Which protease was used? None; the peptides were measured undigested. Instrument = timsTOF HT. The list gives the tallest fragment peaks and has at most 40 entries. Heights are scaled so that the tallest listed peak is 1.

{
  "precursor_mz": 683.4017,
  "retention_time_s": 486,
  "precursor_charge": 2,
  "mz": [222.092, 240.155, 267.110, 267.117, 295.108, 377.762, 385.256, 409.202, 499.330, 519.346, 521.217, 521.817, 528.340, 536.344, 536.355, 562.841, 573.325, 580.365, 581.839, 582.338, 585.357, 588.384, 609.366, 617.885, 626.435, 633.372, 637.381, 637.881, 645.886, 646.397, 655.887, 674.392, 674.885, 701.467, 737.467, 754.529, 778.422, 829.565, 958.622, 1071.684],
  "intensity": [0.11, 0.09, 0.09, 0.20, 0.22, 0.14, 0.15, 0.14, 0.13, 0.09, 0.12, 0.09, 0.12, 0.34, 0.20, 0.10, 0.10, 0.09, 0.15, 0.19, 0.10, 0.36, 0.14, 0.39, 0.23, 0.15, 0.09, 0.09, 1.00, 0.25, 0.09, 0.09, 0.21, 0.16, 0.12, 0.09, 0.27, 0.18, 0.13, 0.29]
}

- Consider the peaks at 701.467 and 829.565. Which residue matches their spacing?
  Measured gap 128.098 versus residue mass 128.095: a match to lysine (K).

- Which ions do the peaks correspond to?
  588.384 = y5, 701.467 = y6, 829.565 = y7, 958.622 = y8, 1071.684 = y9, 536.344 = y9^2, 617.885 = y10^2, 295.108 = b2, 778.422 = b6, 581.839 = b9^2, 645.886 = b10^2, 609.366 = y10-NH3^2, 573.325 = b9-NH3^2, 637.381 = b10-NH3^2, 267.117 = a2, 674.392 = precursor-H2O^2, 674.885 = precursor-NH3^2, 385.256 = int. KQK, 582.338 = b9^2 iso1, 637.881 = b10-NH3^2 iso1

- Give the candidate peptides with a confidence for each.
  MYLEKLKQKKG
Reliability: very strong
Other possibilities: none found

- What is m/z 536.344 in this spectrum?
  At m/z 536.344 the ion is y9^2, which denotes the last 9 residues (LEKLKQKKG), charge 2+.

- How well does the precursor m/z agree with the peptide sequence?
  Calculated m/z: 683.3998; error: +2.8 ppm.

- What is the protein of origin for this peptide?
  Enoyl-CoA delta isomerase 1, mitochondrial (Eci1, P42125), residues 279 to 289.

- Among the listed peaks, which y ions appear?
  y5, y6, y7, y8, y9 and y10.